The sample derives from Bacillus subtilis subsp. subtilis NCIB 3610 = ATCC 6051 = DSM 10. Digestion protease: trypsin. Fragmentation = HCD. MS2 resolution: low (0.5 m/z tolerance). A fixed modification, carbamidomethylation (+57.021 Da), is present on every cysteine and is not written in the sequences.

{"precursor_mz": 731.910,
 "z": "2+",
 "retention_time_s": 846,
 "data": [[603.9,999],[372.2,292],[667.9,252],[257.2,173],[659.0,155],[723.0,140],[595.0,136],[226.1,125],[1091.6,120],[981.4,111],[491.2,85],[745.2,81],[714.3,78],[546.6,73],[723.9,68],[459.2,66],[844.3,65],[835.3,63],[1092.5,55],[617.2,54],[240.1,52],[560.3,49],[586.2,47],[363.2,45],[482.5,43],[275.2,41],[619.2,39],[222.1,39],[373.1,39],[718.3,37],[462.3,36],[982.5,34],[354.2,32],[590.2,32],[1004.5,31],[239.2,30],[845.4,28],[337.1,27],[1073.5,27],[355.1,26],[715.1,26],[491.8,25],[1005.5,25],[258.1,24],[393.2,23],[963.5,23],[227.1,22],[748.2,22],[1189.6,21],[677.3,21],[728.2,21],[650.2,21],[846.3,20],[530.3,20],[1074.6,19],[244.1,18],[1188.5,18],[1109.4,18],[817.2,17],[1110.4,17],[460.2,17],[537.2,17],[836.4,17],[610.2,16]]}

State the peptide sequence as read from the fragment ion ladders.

Taking the precursor at m/z 731.910 with its charge of 2+, we get a neutral mass of 1461.805 Da.

y series, read from the C-terminus, beginning at water plus a proton (19.018):
y2 275.2: +256.2 = a gap consistent with K/Q + K/Q
y3 372.2: +97.0 = P
y4 459.2: +87.0 = S
y5 530.3: +71.1 = A
y6 617.2: +86.9 = S
y7 745.2: +128.0 = K/Q
y8 844.3: +99.1 = V
y9 981.4: +137.1 = H
Whole peptide (MH+) minus the last y ion: 481.4 = a gap, left open

b ions: N-terminus first, starting mass one proton (1.007):
b2 257.2: +256.2 = a gap consistent with K/Q + K/Q
b ion 619.2: +362.0 = a gap, left open
b ion 718.3: +99.1 = V
b ion 1004.5: +286.2 = a gap, left open
b ion 1091.6: +87.1 = S
The last b ion falls 353.2 short of MH+ minus water, which corresponds to a gap, left open

The complement of y 981.4 lies 225.2 from b 257.2: possibly K/Q + P

Reading, N- to C-terminus: (256.2 Da)(225.2 Da)HV(K/Q)SASP(256.2 Da) (unresolved stretches are given as masses).

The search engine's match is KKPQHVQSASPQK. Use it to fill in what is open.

KK accounts for the 256.2 gap (calc. 256.190).
PQ accounts for the 225.2 gap (calc. 225.111).
QK accounts for the 256.2 gap (calc. 256.154).
The whole peptide comes to 1461.805 Da, against 1461.805 measured.

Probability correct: 99%
Annotation:
y11++: 603.9
y3+: 372.2
y12++: 667.9
b2+: 257.2
b12++ or y12-H2O++: 659.0
parent-H2O++: 723.0
b11++ or y11-H2O++: 595.0
b10+: 1091.6
y9+: 981.4
y9++: 491.2
y7+: 745.2
y4+: 459.2
y8+: 844.3
y6+: 617.2
b2-NH3+: 240.1
y2+: 275.2
b5+: 619.2
b6+: 718.3
y9+ isotope: 982.5
b9+: 1004.5
b2-H2O+: 239.2
y8+ isotope: 845.4
b3-NH3+: 337.1
b10-H2O+: 1073.5
b9+ isotope: 1005.5
y9-H2O+: 963.5
y11-NH3+: 1189.6
y7-NH3+: 728.2
y5+: 530.3
y4+ isotope: 460.2